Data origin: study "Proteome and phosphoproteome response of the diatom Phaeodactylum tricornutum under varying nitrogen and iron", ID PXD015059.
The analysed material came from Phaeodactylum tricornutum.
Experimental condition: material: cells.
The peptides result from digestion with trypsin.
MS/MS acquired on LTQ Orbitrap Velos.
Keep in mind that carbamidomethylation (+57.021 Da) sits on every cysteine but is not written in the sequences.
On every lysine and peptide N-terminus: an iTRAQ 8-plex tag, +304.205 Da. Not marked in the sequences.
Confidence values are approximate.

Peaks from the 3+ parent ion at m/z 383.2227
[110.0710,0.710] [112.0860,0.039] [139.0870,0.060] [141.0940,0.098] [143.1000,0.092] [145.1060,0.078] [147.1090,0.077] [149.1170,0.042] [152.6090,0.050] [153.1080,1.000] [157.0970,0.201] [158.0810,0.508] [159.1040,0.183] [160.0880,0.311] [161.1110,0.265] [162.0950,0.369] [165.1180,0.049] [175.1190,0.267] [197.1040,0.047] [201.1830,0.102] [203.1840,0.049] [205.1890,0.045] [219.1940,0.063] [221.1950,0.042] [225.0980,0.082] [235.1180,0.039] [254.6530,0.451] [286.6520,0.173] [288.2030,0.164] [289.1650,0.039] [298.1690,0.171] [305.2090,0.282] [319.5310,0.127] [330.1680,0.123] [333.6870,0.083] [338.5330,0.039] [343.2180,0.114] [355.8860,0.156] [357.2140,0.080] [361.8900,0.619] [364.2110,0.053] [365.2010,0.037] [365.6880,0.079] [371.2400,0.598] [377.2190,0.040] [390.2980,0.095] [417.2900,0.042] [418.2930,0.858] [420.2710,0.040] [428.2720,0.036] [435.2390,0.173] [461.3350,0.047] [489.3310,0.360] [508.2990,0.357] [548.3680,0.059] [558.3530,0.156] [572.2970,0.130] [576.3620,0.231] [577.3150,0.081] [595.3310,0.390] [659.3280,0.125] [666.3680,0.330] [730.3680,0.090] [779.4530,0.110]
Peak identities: 175.12 -> y1 +R, 288.20 -> y2 +L, 435.24 -> y3 +M[+15.9949], 572.30 -> y4 +H, 286.65 -> y4++, 659.33 -> y5 +S, 330.17 -> y5++, 730.37 -> y6 +A, 365.69 -> y6++, 418.29 -> b1 +L, 489.33 -> b2 +A, 576.36 -> b3 +S, 357.21 -> b4++ +H, 371.24 -> y3-CH4SO, 508.30 -> y4-CH4SO, 254.65 -> y4-CH4SO++, 595.33 -> y5-CH4SO, 298.17 -> y5-CH4SO++, 666.37 -> y6-CH4SO, 333.69 -> y6-CH4SO++, 558.35 -> b3-H2O, 390.30 -> a1, 461.34 -> a2, 548.37 -> a3, 361.89 -> precursor-CH4SO+++, 377.22 -> precursor-H2O+++, 110.07 -> imm H, 112.09 -> imm R-NH3
Peptide matches: {"LASHM[+15.9949]LR": "99%"}
Modifications: oxidation on M5; Precursor error: -2.0 ppm; Intensity explained: 58%; Cleavages seen: 6 of 6; From protein: Uncharacterized protein (PTTT1_LOCUS4314, A0A8J9TDS9); Position in protein: 90-96; Neutral mass: 1146.646 Da